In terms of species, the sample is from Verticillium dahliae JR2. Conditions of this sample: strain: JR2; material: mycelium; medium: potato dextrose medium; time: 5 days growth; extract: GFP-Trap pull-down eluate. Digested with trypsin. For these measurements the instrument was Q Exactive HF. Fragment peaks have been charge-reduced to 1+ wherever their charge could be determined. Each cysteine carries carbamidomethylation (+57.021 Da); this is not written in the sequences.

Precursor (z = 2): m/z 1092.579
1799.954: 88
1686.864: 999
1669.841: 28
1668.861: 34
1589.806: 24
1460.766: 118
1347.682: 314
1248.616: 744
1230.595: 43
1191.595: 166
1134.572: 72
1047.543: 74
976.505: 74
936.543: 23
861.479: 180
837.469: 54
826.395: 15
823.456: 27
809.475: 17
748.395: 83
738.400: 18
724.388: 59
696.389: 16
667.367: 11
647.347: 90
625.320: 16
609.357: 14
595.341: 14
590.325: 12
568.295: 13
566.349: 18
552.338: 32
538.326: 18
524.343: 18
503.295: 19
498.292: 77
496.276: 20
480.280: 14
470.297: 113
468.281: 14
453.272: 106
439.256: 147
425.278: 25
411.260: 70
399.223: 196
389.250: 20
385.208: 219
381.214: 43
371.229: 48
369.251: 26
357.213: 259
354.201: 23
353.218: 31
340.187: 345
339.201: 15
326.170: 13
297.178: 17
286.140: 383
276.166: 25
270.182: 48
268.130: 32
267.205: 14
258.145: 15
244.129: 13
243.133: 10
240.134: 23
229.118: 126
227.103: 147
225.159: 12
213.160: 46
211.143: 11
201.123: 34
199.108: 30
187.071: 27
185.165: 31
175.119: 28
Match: VEGVLPELVGGSADLTGSNLTR (high)
Modifications: none; Chemical formula: C93H158N26O34; Monoisotopic mass: 2183.1434 Da; Taxon: Verticillium dahliae
Marked peaks: 175.12 y1, 185.17 internal VL-CO, 187.07 internal EG, 199.11 internal PE-CO, 201.12 a2, 211.14 internal LP, 213.16 internal VL, 227.10 internal PE, 229.12 b2, 243.13 internal EL, 258.15 a3, 268.13 b3-H2O, 270.18 internal GVL, 276.17 y2, 286.14 b3, 340.19 internal LPE, 357.21 a4, 385.21 b4, 389.25 y3, 399.22 internal EGVL, 439.26 internal VLPE, 453.27 internal LPEL, 470.30 a5, 480.28 b5-H2O, 496.28 internal PELVG, 498.29 b5, 503.30 y4, 590.33 y5, 595.34 b6, 647.35 y6, 696.39 a7, 724.39 b7, 748.40 y7, 809.48 a8, 837.47 b8, 861.48 y8, 936.54 b9, 976.51 y9, 1047.54 y10, 1134.57 y11, 1191.60 y12, 1230.60 y13-H2O, 1248.62 y13, 1347.68 y14, 1460.77 y15, 1589.81 y16, 1668.86 y17-H2O, 1669.84 y17-NH3, 1686.86 y17, 1799.95 y18